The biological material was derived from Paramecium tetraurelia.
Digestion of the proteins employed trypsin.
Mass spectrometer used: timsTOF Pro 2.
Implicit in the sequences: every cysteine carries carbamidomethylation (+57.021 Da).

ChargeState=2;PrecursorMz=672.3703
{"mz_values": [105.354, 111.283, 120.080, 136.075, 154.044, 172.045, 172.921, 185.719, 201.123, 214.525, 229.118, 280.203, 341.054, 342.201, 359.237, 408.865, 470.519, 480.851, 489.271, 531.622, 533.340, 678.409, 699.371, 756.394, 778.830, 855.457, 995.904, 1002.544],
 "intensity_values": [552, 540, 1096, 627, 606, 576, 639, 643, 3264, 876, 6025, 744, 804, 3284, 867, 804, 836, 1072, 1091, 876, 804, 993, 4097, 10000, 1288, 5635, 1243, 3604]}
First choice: DIIFVGPGADAIR (confident, 99%)
Modified residues: none | Backbone bonds with an ion: 6 of 12 | Measured neutral mass: 1342.726 Da
Ion assignments:
  359.237 y3
  699.371 y7
  756.394 y8
  855.457 y9
  1002.544 y10
  229.118 b2
  342.201 b3
  489.271 b4
  201.123 a2
  120.080 Imm-F